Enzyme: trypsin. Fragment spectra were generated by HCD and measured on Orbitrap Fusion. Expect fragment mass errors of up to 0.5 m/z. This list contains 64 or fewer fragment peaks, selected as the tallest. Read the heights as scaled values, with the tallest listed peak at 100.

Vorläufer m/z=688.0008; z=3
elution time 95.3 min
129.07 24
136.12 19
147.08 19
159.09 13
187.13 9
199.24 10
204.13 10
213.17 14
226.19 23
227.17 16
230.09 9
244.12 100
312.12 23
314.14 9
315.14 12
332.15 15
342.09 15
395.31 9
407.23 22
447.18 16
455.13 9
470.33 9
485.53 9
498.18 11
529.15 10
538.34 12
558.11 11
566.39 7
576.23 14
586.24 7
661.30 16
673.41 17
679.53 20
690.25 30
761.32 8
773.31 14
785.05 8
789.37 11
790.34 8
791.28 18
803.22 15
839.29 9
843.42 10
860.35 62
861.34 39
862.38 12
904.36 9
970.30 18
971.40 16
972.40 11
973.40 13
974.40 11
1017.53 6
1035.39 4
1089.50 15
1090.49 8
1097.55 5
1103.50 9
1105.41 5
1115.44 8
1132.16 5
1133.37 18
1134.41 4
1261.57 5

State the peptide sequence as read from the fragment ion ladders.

Taking the precursor at m/z 688.0008 with its charge of 3+, we get a neutral mass of 2060.981 Da.

y ladder, read from the C-terminal end, beginning with water plus a proton (19.018):
y1 147.08: +128.06 = K/Q
y2 204.13: +57.05 = G
y3 332.15: +128.02 = K/Q
y4 447.18: +115.03 = D
y5 576.23: +129.05 = E
y6 690.25: +114.02 = N
y7 803.22: +112.97 = L/I
y? 1089.50: +286.28 = a gap that this step does not resolve
From the final y ion to the whole peptide (MH+): 972.49 = a gap that this step does not resolve

b series, reading in from the N-terminus, initial value a proton (1.007):
b2 213.17: +212.16 = a gap that fits D + P, or L/I + V (order open)
b3 312.12: +98.95 = V
b4 498.18: +186.06 = W
b5 661.30: +163.12 = Y
b6 789.37: +128.07 = K/Q
b8 973.40: +184.03 = a gap that fits A + L/I, or P + S (order open)

These singly charged ions give only part of the sequence: <212.16>VWY(K/Q)<184.03><286.28>LNED(K/Q)G(K/Q). Mass does not tell L from I, so L stands for either.

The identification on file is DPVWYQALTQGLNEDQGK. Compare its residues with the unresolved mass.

DP weighs 212.080, for the gap of 212.16.
AL weighs 184.121, for the gap of 184.03.
TQG weighs 286.128, for the gap of 286.28.
The whole peptide comes to 2060.980 Da, against 2060.981 measured.

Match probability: 0.99
Fragment ions: 860.35 -> y8 or b7 | 690.25 -> y6 | 129.07 -> y1-18 | 312.12 -> b3 | 147.08 -> y1 | 136.12 -> imm(Y) | 661.30 -> b5 | 447.18 -> y4 | 803.22 -> y7 | 332.15 -> y3 | 1089.50 -> y10 | 213.17 -> b2 | 576.23 -> y5 | 973.40 -> b8 | 159.09 -> imm(W) | 315.14 -> y3-17 | 498.18 -> b4 | 789.37 -> b6 | 843.42 -> b7-17 or y8-17 | 204.13 -> y2 | 314.14 -> y3-18 | 1090.49 -> y10+i | 761.32 -> a6